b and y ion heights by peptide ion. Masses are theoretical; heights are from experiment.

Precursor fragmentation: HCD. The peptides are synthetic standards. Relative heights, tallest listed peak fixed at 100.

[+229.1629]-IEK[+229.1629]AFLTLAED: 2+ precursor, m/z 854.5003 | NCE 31
m/z: 263.09 Int.: 4 y2
m/z: 334.12 Int.: 5 y3
m/z: 343.25 Int.: 9 b1
m/z: 447.21 Int.: 2 y4
m/z: 472.30 Int.: 7 b2
m/z: 524.33 Int.: 27 b5(2+)
m/z: 548.26 Int.: 2 y5
m/z: 580.88 Int.: 47 b6(2+)
m/z: 631.40 Int.: 100 b7(2+)
m/z: 687.94 Int.: 83 b8(2+)
m/z: 723.46 Int.: 86 b9(2+)
m/z: 787.98 Int.: 56 b10(2+)
m/z: 829.55 Int.: 3 b3
m/z: 900.59 Int.: 3 b4
m/z: 1047.66 Int.: 4 b5
m/z: 1160.74 Int.: 4 b6
m/z: 1236.70 Int.: 1 y9
m/z: 1261.79 Int.: 2 b7

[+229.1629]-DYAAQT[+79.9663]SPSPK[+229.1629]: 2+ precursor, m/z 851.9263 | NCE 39
m/z: 345.20 Int.: 57 b1
m/z: 376.28 Int.: 19 y1
m/z: 473.33 Int.: 100 y2
m/z: 508.26 Int.: 37 b2
m/z: 560.36 Int.: 12 y3
m/z: 579.30 Int.: 55 b3
m/z: 650.33 Int.: 43 b4
m/z: 657.41 Int.: 48 y4
m/z: 744.45 Int.: 27 y5
m/z: 778.39 Int.: 27 b5

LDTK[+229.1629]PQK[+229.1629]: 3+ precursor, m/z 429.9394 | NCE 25
m/z: 229.12 Int.: 20 b2
m/z: 301.20 Int.: 83 y3(2+)
m/z: 330.17 Int.: 6 b3
m/z: 344.22 Int.: 13 b4(2+)
m/z: 376.28 Int.: 18 y1
m/z: 479.83 Int.: 11 y4(2+)
m/z: 504.33 Int.: 12 y2
m/z: 530.35 Int.: 16 y5(2+)
m/z: 587.86 Int.: 10 y6(2+)
m/z: 601.39 Int.: 100 y3
m/z: 687.42 Int.: 29 b4

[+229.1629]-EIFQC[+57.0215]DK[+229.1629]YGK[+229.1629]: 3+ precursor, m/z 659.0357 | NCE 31
m/z: 359.21 Int.: 20 b1
m/z: 376.28 Int.: 4 y1
m/z: 433.30 Int.: 9 y2
m/z: 472.30 Int.: 13 b2
m/z: 477.31 Int.: 100 y4(2+)
m/z: 534.83 Int.: 4 y5(2+)
m/z: 596.36 Int.: 11 y3
m/z: 614.84 Int.: 8 y6(2+)
m/z: 619.37 Int.: 8 b3
m/z: 678.87 Int.: 9 y7(2+)
m/z: 690.37 Int.: 11 b7(2+)
m/z: 747.42 Int.: 6 b4
m/z: 752.41 Int.: 23 y8(2+)
m/z: 771.90 Int.: 7 b8(2+)
m/z: 800.42 Int.: 5 b9(2+)
m/z: 808.95 Int.: 26 y9(2+)
m/z: 907.45 Int.: 3 b5
m/z: 953.62 Int.: 3 y4
m/z: 1022.48 Int.: 47 b6
m/z: 1068.65 Int.: 1 y5
m/z: 1228.68 Int.: 1 y6

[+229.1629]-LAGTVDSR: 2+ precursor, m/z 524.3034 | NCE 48
m/z: 175.12 Int.: 49 y1
m/z: 262.15 Int.: 100 y2
m/z: 343.25 Int.: 19 b1
m/z: 377.18 Int.: 2 y3
m/z: 414.29 Int.: 9 b2
m/z: 471.31 Int.: 12 b3
m/z: 572.36 Int.: 17 b4
m/z: 634.32 Int.: 2 y6
m/z: 671.43 Int.: 2 b5
m/z: 705.35 Int.: 3 y7
m/z: 786.46 Int.: 7 b6

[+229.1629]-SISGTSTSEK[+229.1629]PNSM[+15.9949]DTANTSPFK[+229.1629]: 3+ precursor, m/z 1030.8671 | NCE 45
m/z: 317.20 Int.: 100 b1
m/z: 376.28 Int.: 75 y1
m/z: 430.29 Int.: 39 b2
m/z: 517.32 Int.: 28 b3
m/z: 523.34 Int.: 14 y2
m/z: 574.34 Int.: 21 b4
m/z: 620.40 Int.: 100 y3
m/z: 675.39 Int.: 24 b5
m/z: 707.43 Int.: 29 y4
m/z: 718.90 Int.: 10 b10(2+)
m/z: 762.42 Int.: 26 b6
m/z: 808.48 Int.: 12 y5
m/z: 824.45 Int.: 7 b12(2+)
m/z: 863.47 Int.: 18 b7
m/z: 922.52 Int.: 13 y6
m/z: 950.50 Int.: 15 b8
m/z: 993.56 Int.: 12 y7
m/z: 1079.54 Int.: 24 b9
m/z: 1094.60 Int.: 4 y8

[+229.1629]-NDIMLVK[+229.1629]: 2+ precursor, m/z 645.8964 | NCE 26
m/z: 344.21 Int.: 20 b1
m/z: 376.28 Int.: 62 y1
m/z: 459.24 Int.: 100 b2
m/z: 475.34 Int.: 31 y2
m/z: 572.32 Int.: 41 b3
m/z: 588.43 Int.: 26 y3
m/z: 703.36 Int.: 29 b4
m/z: 719.47 Int.: 45 y4
m/z: 816.45 Int.: 35 b5
m/z: 832.55 Int.: 63 y5
m/z: 915.52 Int.: 36 b6
m/z: 947.58 Int.: 16 y6

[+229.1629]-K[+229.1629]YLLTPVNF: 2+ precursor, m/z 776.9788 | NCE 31
m/z: 166.09 Int.: 3 y1
m/z: 280.13 Int.: 26 y2
m/z: 379.20 Int.: 2 y3
m/z: 476.25 Int.: 35 y4
m/z: 488.83 Int.: 33 b4(2+)
m/z: 539.36 Int.: 100 b5(2+)
m/z: 577.30 Int.: 8 y5
m/z: 587.43 Int.: 10 b1
m/z: 587.88 Int.: 5 b6(2+)
m/z: 637.42 Int.: 60 b7(2+)
m/z: 694.44 Int.: 43 b8(2+)
m/z: 750.49 Int.: 9 b2
m/z: 863.58 Int.: 19 b3
m/z: 976.66 Int.: 32 b4
m/z: 1077.71 Int.: 52 b5
m/z: 1273.83 Int.: 9 b7

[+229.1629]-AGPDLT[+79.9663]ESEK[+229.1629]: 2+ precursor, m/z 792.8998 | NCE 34
m/z: 301.21 Int.: 44 b1
m/z: 358.23 Int.: 30 b2
m/z: 376.28 Int.: 39 y1
m/z: 455.28 Int.: 2 b3
m/z: 505.32 Int.: 12 y2
m/z: 570.31 Int.: 100 b4
m/z: 592.35 Int.: 28 y3
m/z: 683.39 Int.: 12 b5
m/z: 721.39 Int.: 31 y4
m/z: 1015.49 Int.: 4 y6
m/z: 1227.57 Int.: 1 y8

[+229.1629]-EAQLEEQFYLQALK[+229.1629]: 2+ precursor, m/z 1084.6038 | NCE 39
m/z: 359.21 Int.: 72 b1
m/z: 376.28 Int.: 100 y1
m/z: 430.25 Int.: 53 b2
m/z: 489.36 Int.: 47 y2
m/z: 558.31 Int.: 94 b3
m/z: 560.40 Int.: 51 y3
m/z: 671.39 Int.: 44 b4
m/z: 688.46 Int.: 31 y4
m/z: 800.44 Int.: 44 b5
m/z: 929.48 Int.: 30 b6
m/z: 964.60 Int.: 14 y6
m/z: 1057.54 Int.: 32 b7
m/z: 1111.67 Int.: 8 y7
m/z: 1204.60 Int.: 19 b8
m/z: 1239.73 Int.: 4 y8
m/z: 1367.67 Int.: 10 b9
m/z: 1480.75 Int.: 4 b10
m/z: 1497.82 Int.: 3 y10
m/z: 1608.81 Int.: 1 b11

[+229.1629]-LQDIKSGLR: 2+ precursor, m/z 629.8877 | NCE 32
m/z: 175.12 Int.: 4 y1
m/z: 288.20 Int.: 3 y2
m/z: 343.25 Int.: 100 b1
m/z: 345.22 Int.: 14 y3
m/z: 457.78 Int.: 5 b6(2+)
m/z: 471.31 Int.: 46 b2
m/z: 486.29 Int.: 30 b7(2+)
m/z: 788.46 Int.: 33 y7
m/z: 914.55 Int.: 25 b6
m/z: 916.52 Int.: 63 y8
m/z: 971.57 Int.: 43 b7